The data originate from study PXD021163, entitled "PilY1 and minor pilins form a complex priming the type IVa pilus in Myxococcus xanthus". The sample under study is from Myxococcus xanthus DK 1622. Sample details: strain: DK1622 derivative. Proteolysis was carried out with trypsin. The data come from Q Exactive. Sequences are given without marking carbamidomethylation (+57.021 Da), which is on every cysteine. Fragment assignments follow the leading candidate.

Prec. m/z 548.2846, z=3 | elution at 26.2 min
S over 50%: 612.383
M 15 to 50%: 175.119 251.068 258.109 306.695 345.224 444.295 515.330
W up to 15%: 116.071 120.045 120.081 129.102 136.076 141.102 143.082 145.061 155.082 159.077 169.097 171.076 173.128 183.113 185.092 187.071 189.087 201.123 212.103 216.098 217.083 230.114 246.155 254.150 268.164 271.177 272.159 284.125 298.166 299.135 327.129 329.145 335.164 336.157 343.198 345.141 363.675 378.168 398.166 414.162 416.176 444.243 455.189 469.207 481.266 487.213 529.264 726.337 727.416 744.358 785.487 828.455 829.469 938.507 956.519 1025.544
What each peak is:
PA-CO internal: 141.102
AA internal: 143.082
SG internal: 145.061
SA internal: 159.077
PA internal: 169.097
a2: 173.128
y1: 175.119
b2-H2O: 183.113
AD internal: 187.071
TD-CO internal: 189.087
b2: 201.123
SAA-H2O internal: 212.103
ASG internal: 216.098
TD internal: 217.083
SAA internal: 230.114
y2: 246.155
b3-H2O: 254.150
AAD internal: 258.109
PAV internal: 268.164
b3: 272.159
DPA internal: 284.125
y6++: 306.695
AADA internal: 329.145
b4: 343.198
SAAD internal: 345.141
y3: 345.224
y4: 444.295
y5: 515.330
b6: 529.264
y6: 612.383
b9-H2O: 726.337
y7: 727.416
b9: 744.358
y8: 828.455
y10-H2O: 938.507
y10: 956.519
y11-H2O: 1025.544
ID: ISAADAASGATDPAVVAR
Certainty: firm
PTMs: none; Elemental formula: C68H115N21O26; Calculated mass: 1641.8322 Da; Error: -0.1 ppm; Share of listed intensity explained: 70%; From protein: Peptidase, S1A (Chymotrypsin) subfamily (MXAN_1650, Q1DBS1); Location: 148-165; Taxon: Myxococcus xanthus; Measured neutral mass: 1641.832 Da